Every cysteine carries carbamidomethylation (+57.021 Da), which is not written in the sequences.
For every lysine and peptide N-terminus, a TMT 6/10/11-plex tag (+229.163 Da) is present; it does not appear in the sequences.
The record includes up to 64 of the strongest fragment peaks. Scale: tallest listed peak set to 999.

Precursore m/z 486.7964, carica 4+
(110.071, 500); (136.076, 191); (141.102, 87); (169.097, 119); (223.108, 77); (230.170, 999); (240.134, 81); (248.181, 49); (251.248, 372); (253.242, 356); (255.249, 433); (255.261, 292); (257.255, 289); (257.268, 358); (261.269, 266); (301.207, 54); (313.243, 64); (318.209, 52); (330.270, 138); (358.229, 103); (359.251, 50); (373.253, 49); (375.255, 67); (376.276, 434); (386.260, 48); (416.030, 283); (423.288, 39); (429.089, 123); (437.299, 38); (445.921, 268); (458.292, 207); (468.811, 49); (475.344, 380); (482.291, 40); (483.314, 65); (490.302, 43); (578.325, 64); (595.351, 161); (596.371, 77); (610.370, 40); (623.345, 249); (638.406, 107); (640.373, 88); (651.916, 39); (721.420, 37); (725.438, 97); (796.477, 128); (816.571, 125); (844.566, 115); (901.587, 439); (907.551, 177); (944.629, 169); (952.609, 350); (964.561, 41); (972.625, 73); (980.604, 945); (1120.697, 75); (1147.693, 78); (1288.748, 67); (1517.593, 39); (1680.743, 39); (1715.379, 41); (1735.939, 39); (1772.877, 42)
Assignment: AGQHKPAASYVK [99%]
Mods: only the fixed ones
Chemical formula: C80[13C]12H149N20[15N]3O22
Monoisotopic mass: 1943.1561 Da
Share of listed intensity explained: 47%
Bonds covered: 9 of 11
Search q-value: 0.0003
Species: Cyprinodon variegatus
Measured neutral mass: 1943.156 Da
Order not fixed by the main ion series: Q3-H4, P6-A7
Explained peaks:
(110.071, 500) immonium H; (136.076, 191) immonium Y; (141.102, 87) none; (169.097, 119) none; (223.108, 77) none; (230.170, 999) tag ion; (240.134, 81) PAA internal; (248.181, 49) none; (251.248, 372) none; (253.242, 356) none; (255.249, 433) none; (255.261, 292) none; (257.255, 289) none; (257.268, 358) none; (261.269, 266) none; (301.207, 54) b1; (313.243, 64) none; (318.209, 52) none; (330.270, 138) none; (358.229, 103) b2; (359.251, 50) y1-NH3; (373.253, 49) none; (375.255, 67) none; (376.276, 434) y1; (386.260, 48) none; (416.030, 283) none; (423.288, 39) none; (429.089, 123) none; (437.299, 38) none; (445.921, 268) none; (458.292, 207) a3; (468.811, 49) none; (475.344, 380) y2; (482.291, 40) prec-H2O(4+); (483.314, 65) none; (490.302, 43) none; (578.325, 64) none; (595.351, 161) a4; (596.371, 77) none; (610.370, 40) b8(2+); (623.345, 249) b4; (638.406, 107) y3; (640.373, 88) none; (651.916, 39) none; (721.420, 37) none; (725.438, 97) y4; (796.477, 128) y5; (816.571, 125) none; (844.566, 115) none; (901.587, 439) none; (907.551, 177) none; (944.629, 169) none; (952.609, 350) a5; (964.561, 41) y7; (972.625, 73) none; (980.604, 945) b5; (1120.697, 75) none; (1147.693, 78) none; (1288.748, 67) b9-H2O; (1517.593, 39) none; (1680.743, 39) none; (1715.379, 41) none; (1735.939, 39) none; (1772.877, 42) none

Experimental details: The sample was taken from Cyprinodon variegatus. Liver proteins extracted in urea/thiourea/CHAPS by sonication, acetone precipitated, trypsin digested, TMT10-plex labelled, pooled, high-pH reversed-phase fractionated into 8 fractions; nanoLC (EASY-nLC) ESI-MS/MS on LTQ Orbitrap Elite. The sample: run type: fraction series; material: liver; sex: male; TMT mix: 5 ethinyl estradiol 100 ng/L pools and 5 solvent control (DMSO) pools; time: 7 days exposure. Proteins were proteolysed with trypsin. Run on LTQ Orbitrap Elite.